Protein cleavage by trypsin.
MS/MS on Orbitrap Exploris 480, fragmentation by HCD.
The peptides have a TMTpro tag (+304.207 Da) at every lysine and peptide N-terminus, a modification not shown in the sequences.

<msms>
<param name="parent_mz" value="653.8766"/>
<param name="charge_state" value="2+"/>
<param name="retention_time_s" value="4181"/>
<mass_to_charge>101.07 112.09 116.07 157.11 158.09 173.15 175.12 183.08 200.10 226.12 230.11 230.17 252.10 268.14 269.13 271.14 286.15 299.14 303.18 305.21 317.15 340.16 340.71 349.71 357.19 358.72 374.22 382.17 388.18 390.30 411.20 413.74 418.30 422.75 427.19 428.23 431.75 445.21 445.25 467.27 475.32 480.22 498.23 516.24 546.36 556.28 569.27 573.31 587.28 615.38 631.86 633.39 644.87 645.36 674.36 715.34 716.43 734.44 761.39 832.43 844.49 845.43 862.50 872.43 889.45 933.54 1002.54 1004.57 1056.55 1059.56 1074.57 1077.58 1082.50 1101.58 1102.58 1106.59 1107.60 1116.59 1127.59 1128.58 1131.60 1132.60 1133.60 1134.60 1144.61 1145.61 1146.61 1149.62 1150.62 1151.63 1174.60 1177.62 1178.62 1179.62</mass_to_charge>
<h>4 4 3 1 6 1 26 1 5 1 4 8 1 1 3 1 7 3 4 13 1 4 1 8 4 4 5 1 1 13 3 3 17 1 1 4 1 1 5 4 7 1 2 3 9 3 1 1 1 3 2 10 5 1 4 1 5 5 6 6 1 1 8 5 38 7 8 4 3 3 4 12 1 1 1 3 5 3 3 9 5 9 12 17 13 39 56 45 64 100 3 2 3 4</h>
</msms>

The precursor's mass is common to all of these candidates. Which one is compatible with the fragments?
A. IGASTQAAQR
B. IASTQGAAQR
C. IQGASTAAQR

IGASTQAAQR, option A. Matched fragment ions of the b and y series: 17 for A, 9 for B and 11 for C.

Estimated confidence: firm
Marked peaks: Q immonium at 101.07; R-NH3 immonium at 112.09; y1-H2O at 157.11; y1-NH3 at 158.09; y1 at 175.12; int(QAA) at 271.14; y2-NH3 at 286.15; int(STQ-H2O) at 299.14; y2 at 303.18; whole tag at 305.21; int(STQ) at 317.15; y3-NH3 at 357.19; y3 at 374.22; int(ASTQ) at 388.18; a1 at 390.30; b1 at 418.30; y4-NH3 at 428.23; y4 at 445.25; b2 at 475.32; b3 at 546.36; y5-NH3 at 556.28; y5 at 573.31; b4-H2O at 615.38; b4 at 633.39; prec-H2O++ at 644.87; prec-NH3++ at 645.36; y6 at 674.36; b5-H2O at 716.43; b5 at 734.44; y7 at 761.39; y8 at 832.43; b6-H2O at 844.49; b6 at 862.50; y9-NH3 at 872.43; y9 at 889.45; b7 at 933.54; b8 at 1004.57